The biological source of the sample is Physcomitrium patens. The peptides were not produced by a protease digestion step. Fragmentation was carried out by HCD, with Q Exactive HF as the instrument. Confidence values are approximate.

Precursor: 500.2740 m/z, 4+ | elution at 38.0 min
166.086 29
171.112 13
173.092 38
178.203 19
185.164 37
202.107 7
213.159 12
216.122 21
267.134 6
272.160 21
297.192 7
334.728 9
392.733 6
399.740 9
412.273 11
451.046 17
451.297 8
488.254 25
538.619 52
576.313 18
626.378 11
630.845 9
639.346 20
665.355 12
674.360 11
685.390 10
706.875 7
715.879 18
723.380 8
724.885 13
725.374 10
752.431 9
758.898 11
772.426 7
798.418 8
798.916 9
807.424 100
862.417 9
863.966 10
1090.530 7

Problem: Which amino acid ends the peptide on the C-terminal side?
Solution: F (phenylalanine).

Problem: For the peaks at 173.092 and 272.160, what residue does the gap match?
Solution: The gap equals 99.068 and corresponds to valine (V), which has a residue mass of 99.068.

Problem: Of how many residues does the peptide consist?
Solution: Its length is 18 residues.

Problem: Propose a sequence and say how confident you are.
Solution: {"TAVLPAKNIDLHRSQSTF": "99%"}

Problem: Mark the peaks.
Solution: y1 (166.086), internal AV (171.112), b2 (173.092), internal VL-CO (185.164), internal VL (213.159), y2 (267.134), b3 (272.160), internal PAK (297.192), y8++ (488.254), y14+++ (538.619), y15+++ (576.313), internal PAKNID (639.346), y12++ (723.380), y13++ (758.898), y14-H2O++ (798.418), y14-NH3++ (798.916), y14++ (807.424), y7 (862.417), y15++ (863.966), y9 (1090.530)